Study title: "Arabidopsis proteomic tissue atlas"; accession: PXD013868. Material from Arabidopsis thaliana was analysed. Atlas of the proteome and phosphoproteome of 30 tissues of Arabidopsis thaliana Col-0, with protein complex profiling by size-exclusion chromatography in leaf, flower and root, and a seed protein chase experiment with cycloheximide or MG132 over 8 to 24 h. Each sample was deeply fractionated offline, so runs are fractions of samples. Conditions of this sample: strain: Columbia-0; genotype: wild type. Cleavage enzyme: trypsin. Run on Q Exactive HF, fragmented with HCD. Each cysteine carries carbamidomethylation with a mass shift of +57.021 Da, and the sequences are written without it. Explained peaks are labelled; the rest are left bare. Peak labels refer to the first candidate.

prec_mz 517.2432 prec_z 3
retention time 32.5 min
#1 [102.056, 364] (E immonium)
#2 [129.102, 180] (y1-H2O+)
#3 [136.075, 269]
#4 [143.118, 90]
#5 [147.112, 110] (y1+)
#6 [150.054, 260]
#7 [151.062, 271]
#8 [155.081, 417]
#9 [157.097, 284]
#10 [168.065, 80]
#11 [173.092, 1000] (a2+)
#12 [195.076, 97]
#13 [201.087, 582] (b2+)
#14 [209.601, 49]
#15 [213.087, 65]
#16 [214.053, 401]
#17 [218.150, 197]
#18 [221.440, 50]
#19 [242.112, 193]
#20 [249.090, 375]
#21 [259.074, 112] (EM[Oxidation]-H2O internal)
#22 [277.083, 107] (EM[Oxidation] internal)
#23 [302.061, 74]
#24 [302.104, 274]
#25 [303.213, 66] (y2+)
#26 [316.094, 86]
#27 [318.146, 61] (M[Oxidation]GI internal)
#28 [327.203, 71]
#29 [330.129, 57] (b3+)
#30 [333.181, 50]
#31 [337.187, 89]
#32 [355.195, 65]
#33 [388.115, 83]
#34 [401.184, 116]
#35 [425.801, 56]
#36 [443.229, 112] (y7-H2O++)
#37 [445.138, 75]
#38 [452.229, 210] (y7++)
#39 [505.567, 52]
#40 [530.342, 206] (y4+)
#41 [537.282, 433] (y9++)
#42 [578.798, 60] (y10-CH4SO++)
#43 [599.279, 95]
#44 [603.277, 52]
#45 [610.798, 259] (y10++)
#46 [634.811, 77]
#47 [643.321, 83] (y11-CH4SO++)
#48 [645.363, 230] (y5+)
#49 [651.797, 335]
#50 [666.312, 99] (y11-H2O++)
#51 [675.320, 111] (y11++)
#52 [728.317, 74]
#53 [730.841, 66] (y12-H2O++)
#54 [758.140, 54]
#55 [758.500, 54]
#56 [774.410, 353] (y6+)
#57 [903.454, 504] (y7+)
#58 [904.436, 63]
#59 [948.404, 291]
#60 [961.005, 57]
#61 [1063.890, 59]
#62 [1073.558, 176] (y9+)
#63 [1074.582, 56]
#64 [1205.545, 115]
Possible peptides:
1. AEEM[Oxidation]GIEEDNIRK - high
PTMs: oxidation on M4 | Molecular formula: C62H104N18O26S | Monoisotopic mass: 1548.7090 Da | Error: -0.8 ppm | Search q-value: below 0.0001 | Neutral mass: 1548.708 Da
Another precursor seems to contribute: TM[Oxidation]PGSLGYEEHDAK, charge 3, m/z 517.56; its peaks: y2+ 218.150, b2+ 249.090, y5+ 599.279, b6+ 603.277, y6+ 728.317, y8+ 948.404, y11+ 1205.545